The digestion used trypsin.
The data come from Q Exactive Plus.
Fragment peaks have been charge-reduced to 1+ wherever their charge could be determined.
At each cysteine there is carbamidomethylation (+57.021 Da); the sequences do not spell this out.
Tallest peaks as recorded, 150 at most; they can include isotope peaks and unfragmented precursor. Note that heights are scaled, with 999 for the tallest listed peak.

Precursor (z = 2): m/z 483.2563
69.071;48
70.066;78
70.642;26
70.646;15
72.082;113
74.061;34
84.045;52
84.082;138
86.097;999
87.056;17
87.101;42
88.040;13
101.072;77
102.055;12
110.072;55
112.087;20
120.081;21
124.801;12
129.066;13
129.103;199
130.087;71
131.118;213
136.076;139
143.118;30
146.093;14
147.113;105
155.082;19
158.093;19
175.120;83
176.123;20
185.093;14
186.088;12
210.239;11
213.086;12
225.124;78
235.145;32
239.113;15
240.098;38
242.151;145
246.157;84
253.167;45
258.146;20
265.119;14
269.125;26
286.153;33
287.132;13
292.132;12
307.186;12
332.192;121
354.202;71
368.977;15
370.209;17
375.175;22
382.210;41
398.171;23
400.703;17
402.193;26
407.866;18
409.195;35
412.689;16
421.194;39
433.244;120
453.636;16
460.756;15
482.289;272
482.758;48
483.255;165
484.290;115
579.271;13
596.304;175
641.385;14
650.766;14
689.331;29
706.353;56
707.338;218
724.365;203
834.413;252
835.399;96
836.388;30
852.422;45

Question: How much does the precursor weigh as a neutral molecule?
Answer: 964.498 Da, calculated as (m/z − 1.00728) × 2.

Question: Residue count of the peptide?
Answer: A total of 8 residues.

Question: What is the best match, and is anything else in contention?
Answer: {"IQQYTGQK": 0.99}

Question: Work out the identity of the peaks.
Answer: {"74.061": "immonium T", "84.045": "immonium Q-17", "84.082": "immonium K-17", "86.097": "immonium L/I", "87.101": "immonium L/I 13C", "101.072": "immonium Q", "129.103": "y1-18", "130.087": "y1-17", "136.076": "immonium Y", "147.113": "y1", "158.093": "GQ-28 internal", "186.088": "GQ internal", "225.124": "b2-17", "242.151": "b2", "258.146": "y2-17", "265.119": "YT internal", "292.132": "QY internal", "332.192": "y3", "370.209": "b3", "433.244": "y4", "483.255": "parent^2", "596.304": "y5", "706.353": "y6-18", "707.338": "y6-17", "724.365": "y6", "834.413": "y7-18", "835.399": "y7-17", "852.422": "y7"}

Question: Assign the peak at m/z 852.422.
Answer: The ion at m/z 852.422 is y7, corresponding to the last 7 residues (QQYTGQK), charge 1+.